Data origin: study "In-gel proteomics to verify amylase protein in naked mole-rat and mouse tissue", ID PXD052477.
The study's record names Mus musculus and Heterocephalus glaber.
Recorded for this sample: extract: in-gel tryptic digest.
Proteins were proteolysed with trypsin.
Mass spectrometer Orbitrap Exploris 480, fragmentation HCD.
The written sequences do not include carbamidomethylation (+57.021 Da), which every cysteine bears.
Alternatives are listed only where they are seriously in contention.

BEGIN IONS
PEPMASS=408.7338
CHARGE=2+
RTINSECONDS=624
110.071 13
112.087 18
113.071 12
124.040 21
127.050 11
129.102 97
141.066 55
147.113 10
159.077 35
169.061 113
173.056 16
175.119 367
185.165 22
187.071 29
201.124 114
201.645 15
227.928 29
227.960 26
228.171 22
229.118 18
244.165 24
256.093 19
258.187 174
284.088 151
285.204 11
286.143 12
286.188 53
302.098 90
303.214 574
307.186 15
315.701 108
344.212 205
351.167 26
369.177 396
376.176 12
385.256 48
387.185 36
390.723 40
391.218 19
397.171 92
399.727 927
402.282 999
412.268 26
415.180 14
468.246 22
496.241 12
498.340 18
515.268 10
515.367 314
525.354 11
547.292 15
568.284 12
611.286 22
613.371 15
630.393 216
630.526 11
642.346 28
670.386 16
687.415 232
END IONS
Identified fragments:
| m/z | ion |
|---|---|
| 112.087 | imm(R-NH3) |
| 159.077 | a2 |
| 169.061 | b2-H2O |
| 173.056 | internal-GD |
| 175.119 | y1 |
| 187.071 | b2 |
| 201.124 | internal-DL-CO |
| 228.171 | internal-VK |
| 229.118 | internal-DL |
| 258.187 | y4^2+ |
| 284.088 | b3-H2O |
| 285.204 | y2-H2O |
| 286.188 | y2-NH3 |
| 302.098 | b3 |
| 303.214 | y2 |
| 307.186 | y5-NH3^2+ |
| 315.701 | y5^2+ |
| 344.212 | y6^2+ |
| 385.256 | y3-NH3 |
| 387.185 | a4 |
| 397.171 | b4-H2O |
| 399.727 | prec-H2O^2+ |
| 402.282 | y3 |
| 415.180 | b4 |
| 496.241 | b5-H2O |
| 498.340 | y4-NH3 |
| 515.367 | y4 |
| 613.371 | y5-NH3 |
| 630.393 | y5 |
| 642.346 | b6 |
| 670.386 | y6-NH3 |
| 687.415 | y6 |
Assignment: EGDLVKR, 0.50; or EGDIVKR, 0.50